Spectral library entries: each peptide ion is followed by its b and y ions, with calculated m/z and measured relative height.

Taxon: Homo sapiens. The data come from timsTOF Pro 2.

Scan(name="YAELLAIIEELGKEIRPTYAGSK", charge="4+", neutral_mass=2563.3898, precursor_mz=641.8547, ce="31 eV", msms=[(235.108, 565, "b2"), (364.150, 450, "b3"), (477.234, 415, "b4"), (590.318, 700, "b5"), (625.349, 285, "y11++"), (661.356, 1000, "b6"), (710.401, 465, "y13++"), (774.440, 330, "b7"), (774.923, 480, "y14++"), (839.444, 410, "y15++"), (895.986, 870, "y16++"), (952.528, 535, "y17++"), (988.047, 455, "y18++"), (992.552, 265, "y9"), (1044.589, 255, "y19++")])

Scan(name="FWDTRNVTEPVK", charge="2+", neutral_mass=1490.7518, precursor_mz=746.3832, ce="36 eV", msms=[(334.155, 653, "b2"), (343.234, 694, "y3"), (449.182, 497, "b3"), (472.277, 1000, "y4"), (550.230, 456, "b4"), (573.324, 619, "y5"), (786.436, 538, "y7"), (919.442, 653, "b7"), (1020.490, 326, "b8"), (1043.584, 374, "y9"), (1149.532, 653, "b9"), (1158.611, 544, "y10"), (1345.654, 320, "b11")])

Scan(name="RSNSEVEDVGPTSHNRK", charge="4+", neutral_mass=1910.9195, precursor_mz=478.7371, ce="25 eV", msms=[(358.183, 534, "b3"), (417.257, 523, "y3"), (420.228, 419, "y7++"), (445.215, 336, "b4"), (448.738, 1000, "y8++"), (498.273, 495, "y9++"), (554.316, 311, "y4"), (555.786, 440, "y10++"), (574.258, 588, "b5"), (620.307, 599, "y11++"), (641.348, 209, "y5"), (669.842, 523, "y12++"), (673.326, 253, "b6"), (742.395, 245, "y6"), (802.369, 238, "b7"), (839.448, 339, "y7"), (896.470, 188, "y8"), (917.396, 292, "b8"), (1239.608, 224, "y11")])

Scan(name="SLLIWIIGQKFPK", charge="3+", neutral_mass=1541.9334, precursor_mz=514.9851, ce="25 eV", msms=[(465.792, 1000, "y8++"), (558.832, 378, "y9++"), (615.374, 734, "y10++"), (671.916, 532, "y11++"), (704.409, 495, "y6"), (817.493, 431, "y7")])

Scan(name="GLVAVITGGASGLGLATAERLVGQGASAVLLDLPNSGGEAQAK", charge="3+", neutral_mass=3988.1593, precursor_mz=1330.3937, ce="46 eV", msms=[(218.150, 443, "y2"), (341.218, 477, "b4"), (346.208, 500, "y3"), (417.246, 756, "y4"), (440.287, 483, "b5"), (553.371, 551, "b6"), (603.310, 284, "y6"), (654.419, 625, "b7"), (660.331, 869, "y7"), (711.440, 875, "b8"), (747.363, 233, "y8"), (768.461, 795, "b9"), (791.925, 784, "y16++"), (835.441, 864, "y17++"), (839.499, 420, "b10"), (926.531, 500, "b11"), (958.459, 818, "y10"), (963.500, 386, "y20++"), (983.552, 199, "b12"), (992.011, 756, "y21++"), (1004.083, 506, "b22++"), (1032.594, 568, "b23++"), (1071.543, 545, "y11"), (1096.624, 153, "b24++"), (1096.636, 415, "b13"), (1125.134, 409, "b25++"), (1153.658, 239, "b14"), (1160.653, 483, "b26++"), (1176.138, 506, "y24++"), (1186.570, 1000, "y12"), (1204.169, 352, "b27++"), (1239.687, 739, "b28++"), (1266.742, 364, "b15"), (1276.177, 528, "y26++"), (1289.222, 636, "b29++"), (1299.654, 585, "y13"), (1326.701, 455, "y27++"), (1337.779, 472, "b16"), (1345.764, 523, "b30++"), (1362.220, 659, "y28++"), (1402.306, 386, "b31++"), (1412.738, 114, "y14"), (1418.762, 284, "y29++"), (1438.826, 205, "b17"), (1447.273, 523, "y30++"), (1459.819, 597, "b32++"), (1511.806, 205, "y15"), (1516.361, 756, "b33++"), (1532.325, 364, "y32++"), (1575.841, 244, "y33++"), (1621.909, 369, "b35++"), (1668.381, 778, "y36++"), (1669.875, 119, "y17")])

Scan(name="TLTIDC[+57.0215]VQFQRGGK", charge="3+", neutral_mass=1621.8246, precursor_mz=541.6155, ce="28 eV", msms=[(316.187, 644, "b3"), (417.257, 393, "y4"), (460.259, 429, "y8++"), (540.274, 579, "y9++"), (545.315, 364, "y5"), (597.788, 409, "y10++"), (654.330, 486, "y11++"), (692.384, 466, "y6"), (704.854, 1000, "y12++"), (710.356, 445, "b12++"), (761.396, 834, "y13++"), (820.442, 441, "y7"), (919.511, 215, "y8"), (1194.568, 287, "y10")])

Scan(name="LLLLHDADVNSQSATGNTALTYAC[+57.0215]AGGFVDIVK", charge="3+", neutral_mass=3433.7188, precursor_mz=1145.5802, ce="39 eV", msms=[(246.181, 634, "y2"), (474.292, 55, "y4"), (573.361, 396, "y5"), (650.324, 720, "y12++"), (777.451, 262, "y7"), (834.472, 677, "y8"), (891.493, 518, "b8"), (905.509, 238, "y9"), (925.966, 604, "b18++"), (961.484, 622, "b19++"), (1018.026, 494, "b20++"), (1065.540, 713, "y10"), (1068.550, 1000, "b21++"), (1104.605, 213, "b10"), (1136.577, 402, "y11"), (1150.082, 518, "b22++"), (1166.068, 695, "y23++"), (1191.637, 207, "b11"), (1299.640, 287, "y12"), (1400.688, 128, "y13"), (1406.727, 165, "b13"), (1431.690, 335, "b28++"), (1481.224, 433, "b29++")])

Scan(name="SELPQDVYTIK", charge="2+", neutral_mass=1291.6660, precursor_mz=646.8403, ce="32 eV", msms=[(217.082, 272, "b2"), (330.166, 237, "b3"), (361.245, 76, "y3"), (524.308, 270, "y4"), (555.277, 139, "b5"), (670.304, 157, "b6"), (738.403, 388, "y6"), (866.462, 133, "y7"), (963.515, 1000, "y8"), (1076.599, 101, "y9")])

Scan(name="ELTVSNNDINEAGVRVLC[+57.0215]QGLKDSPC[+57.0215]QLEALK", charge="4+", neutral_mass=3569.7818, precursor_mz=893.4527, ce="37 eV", msms=[(243.134, 79, "b2"), (344.182, 311, "b3"), (443.250, 433, "b4"), (530.282, 542, "b5"), (644.325, 140, "b6"), (644.832, 585, "y11++"), (758.368, 488, "b7"), (861.450, 1000, "y7"), (873.395, 591, "b8"), (986.479, 226, "b9"), (1045.535, 677, "y9"), (1085.531, 683, "b20++"), (1160.562, 561, "y10"), (1236.141, 372, "y22++")])

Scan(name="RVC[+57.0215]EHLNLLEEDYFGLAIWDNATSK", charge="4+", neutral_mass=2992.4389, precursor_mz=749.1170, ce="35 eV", msms=[(406.230, 634, "y4"), (411.193, 661, "y7++"), (455.222, 441, "b7++"), (503.254, 704, "y9++"), (511.764, 645, "b8++"), (520.273, 505, "y5"), (635.299, 349, "y6"), (682.309, 360, "b5"), (697.348, 365, "b11++"), (754.862, 1000, "b12++"), (821.379, 720, "y7"), (836.393, 602, "b13++"), (909.436, 473, "b7"), (929.928, 371, "y16++"), (934.463, 360, "y8"), (938.438, 634, "b15++"), (994.980, 382, "b16++"), (1005.500, 215, "y9"), (1030.499, 328, "b17++"), (1118.584, 215, "y10"), (1135.604, 183, "b9"), (1175.605, 543, "y11")])

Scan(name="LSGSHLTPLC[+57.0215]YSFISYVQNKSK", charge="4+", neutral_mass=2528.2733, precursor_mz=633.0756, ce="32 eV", msms=[(348.687, 420, "b7++"), (362.240, 427, "y3"), (397.214, 466, "b8++"), (476.283, 378, "y4"), (477.256, 1000, "y8++"), (482.236, 294, "b5"), (533.771, 443, "b10++"), (533.798, 500, "y9++"), (595.320, 366, "b6"), (604.341, 351, "y5"), (607.332, 359, "y10++"), (650.848, 420, "y11++"), (696.367, 576, "b7"), (703.410, 454, "y6"), (732.353, 462, "b13++"), (732.380, 378, "y12++"), (793.420, 351, "b8"), (812.395, 466, "y13++"), (866.473, 244, "y7"), (868.937, 385, "y14++"), (906.504, 271, "b9"), (917.464, 477, "y15++"), (953.505, 271, "y8"), (967.988, 347, "y16++"), (1024.530, 195, "y17++"), (1066.535, 355, "b10"), (1066.589, 389, "y9"), (1213.658, 233, "y10"), (1300.690, 187, "y11"), (1463.699, 80, "b13")])

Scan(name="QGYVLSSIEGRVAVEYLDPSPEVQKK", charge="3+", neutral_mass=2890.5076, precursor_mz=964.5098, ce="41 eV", msms=[(275.208, 885, "y2"), (448.219, 971, "b4"), (456.761, 662, "y8++"), (502.335, 906, "y4"), (561.303, 353, "b5"), (648.335, 388, "b6"), (680.865, 712, "b13++"), (716.870, 65, "y12++"), (730.399, 1000, "b14++"), (794.920, 432, "b15++"), (801.922, 827, "y14++"), (848.451, 597, "b8"), (876.452, 792, "b16++"), (912.515, 647, "y8"), (932.994, 698, "b17++"), (990.507, 518, "b18++"), (1027.542, 309, "y9"), (1140.626, 345, "y10"), (1190.616, 317, "b11"), (1222.655, 532, "y22++"), (1303.689, 65, "y11")])

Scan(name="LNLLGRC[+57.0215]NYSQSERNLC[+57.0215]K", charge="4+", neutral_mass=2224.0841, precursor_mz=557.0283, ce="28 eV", msms=[(228.134, 805, "b2"), (307.143, 516, "y2"), (341.218, 660, "b3"), (420.228, 591, "y3"), (471.253, 428, "b8++"), (517.756, 667, "y8++"), (552.785, 1000, "b9++"), (690.372, 327, "y5"), (699.825, 233, "y11++"), (846.418, 755, "b14++"), (886.402, 522, "y14++"), (906.446, 522, "y7"), (941.499, 271, "b8"), (942.944, 642, "y15++"), (1034.505, 302, "y8"), (1121.537, 57, "y9")])